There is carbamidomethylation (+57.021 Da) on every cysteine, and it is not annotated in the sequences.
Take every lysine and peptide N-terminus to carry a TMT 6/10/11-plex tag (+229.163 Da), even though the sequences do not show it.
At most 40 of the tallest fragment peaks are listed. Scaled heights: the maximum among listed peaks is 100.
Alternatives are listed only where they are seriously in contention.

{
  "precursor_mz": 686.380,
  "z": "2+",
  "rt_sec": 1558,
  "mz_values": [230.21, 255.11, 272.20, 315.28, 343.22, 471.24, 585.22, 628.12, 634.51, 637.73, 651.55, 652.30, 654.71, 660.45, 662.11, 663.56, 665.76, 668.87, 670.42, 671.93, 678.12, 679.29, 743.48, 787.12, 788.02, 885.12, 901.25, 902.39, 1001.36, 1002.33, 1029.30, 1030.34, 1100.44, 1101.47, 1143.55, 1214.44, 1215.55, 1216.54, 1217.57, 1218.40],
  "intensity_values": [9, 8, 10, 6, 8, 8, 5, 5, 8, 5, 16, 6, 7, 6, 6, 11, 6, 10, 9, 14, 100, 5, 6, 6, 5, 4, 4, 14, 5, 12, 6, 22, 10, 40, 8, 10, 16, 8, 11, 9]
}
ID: LQNSNSAGVPR - very strong
PTMs: only the fixed ones | Monoisotopic mass: 1370.7469 Da | Share of listed intensity explained: 37% | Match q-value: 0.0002 | From protein: Probable JmjC domain-containing histone demethylation protein 2C (Jmjd1c, Q69ZK6) | Residues: 1497-1507 | Species: Mus musculus | Measured neutral mass: 1370.745 Da
Peaks accounted for:
y2	272.20
y9	901.25
y10	1029.30
b1	343.22
b2	471.24
b3	585.22
b8	1001.36
b9	1100.44
y2-NH3	255.11
a1	315.28
parent-NH3 2+	678.12

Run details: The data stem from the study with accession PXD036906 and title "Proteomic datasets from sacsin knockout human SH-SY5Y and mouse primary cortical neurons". The sample is from Mus musculus. Protein digestion was performed with trypsin. The data were collected using CID fragmentation. Expect fragment mass errors of up to 0.5 m/z.